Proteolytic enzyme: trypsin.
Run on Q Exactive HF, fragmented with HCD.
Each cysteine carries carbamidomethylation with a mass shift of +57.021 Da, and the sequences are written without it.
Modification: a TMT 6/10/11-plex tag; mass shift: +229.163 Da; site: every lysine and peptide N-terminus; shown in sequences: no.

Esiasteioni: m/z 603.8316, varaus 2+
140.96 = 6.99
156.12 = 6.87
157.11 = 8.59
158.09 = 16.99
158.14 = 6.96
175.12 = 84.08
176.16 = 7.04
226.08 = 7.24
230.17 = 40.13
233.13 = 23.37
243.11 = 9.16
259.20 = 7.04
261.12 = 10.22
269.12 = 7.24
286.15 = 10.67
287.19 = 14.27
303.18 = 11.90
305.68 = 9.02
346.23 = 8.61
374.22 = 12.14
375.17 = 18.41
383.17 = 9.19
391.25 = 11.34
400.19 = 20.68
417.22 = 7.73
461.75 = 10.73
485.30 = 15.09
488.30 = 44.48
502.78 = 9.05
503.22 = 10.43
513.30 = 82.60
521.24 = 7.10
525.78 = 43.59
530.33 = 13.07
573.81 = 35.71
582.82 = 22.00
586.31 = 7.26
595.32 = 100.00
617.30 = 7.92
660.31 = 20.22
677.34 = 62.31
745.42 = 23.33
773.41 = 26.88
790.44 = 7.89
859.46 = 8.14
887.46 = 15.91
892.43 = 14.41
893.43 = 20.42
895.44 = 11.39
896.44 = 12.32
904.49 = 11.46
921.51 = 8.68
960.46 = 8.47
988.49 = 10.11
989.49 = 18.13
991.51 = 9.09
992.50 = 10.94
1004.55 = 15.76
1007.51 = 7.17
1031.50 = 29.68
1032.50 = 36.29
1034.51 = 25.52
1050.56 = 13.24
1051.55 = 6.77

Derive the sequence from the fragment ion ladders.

The 2+ precursor at m/z 603.8316 corresponds to a neutral mass of 1205.649 Da.

y ladder as read from the C-terminus, with water plus a proton (19.018) as the base:
y1 175.12: +156.10 = R
y2 303.18: +128.06 = Q
y3 417.22: +114.04 = N
y5 677.34: +260.12 = a gap (could be L/I + M(+15.99), or P + Y, in either order)
Gap between the last y ion and the whole peptide (MH+): 529.32 = an open gap

With a proton (1.007) as the starting point, the b ladder from the N-terminus reads:
b1 287.19: +286.18 = G with the terminal +229.16
b2 374.22: +87.03 = S
b3 530.33: +156.11 = R
b5 790.44: +260.11 = a gap (could be L/I + M(+15.99), or P + Y, in either order)
b6 904.49: +114.05 = N
End of the b ladder to MH+ - H2O: 284.16 = a gap (could be Q + R, in either order)

These singly charged ions give only part of the sequence: GSR[260.11]NQR.

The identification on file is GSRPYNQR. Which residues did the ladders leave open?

- PY: calculated 260.116, observed 260.11
The whole peptide comes to 1205.647 Da, against 1205.649 measured.

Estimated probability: 99%
Peak annotations:
  175.12 y1
  303.18 y2
  417.22 y3
  677.34 y5
  287.19 b1
  374.22 b2
  530.33 b3
  790.44 b5
  904.49 b6
  157.11 y1-H2O
  158.09 y1-NH3
  286.15 y2-NH3
  400.19 y3-NH3
  660.31 y5-NH3
  513.30 b3-NH3
  305.68 b4-NH3²⁺
  773.41 b5-NH3
  887.46 b6-NH3
  259.20 a1
  346.23 a2
  595.32 precursor-NH3²⁺
  233.13 int. PY-CO
  243.11 int. NQ
  261.12 int. PY
  375.17 int. PYN
  503.22 int. PYNQ
  230.17 cleaved tag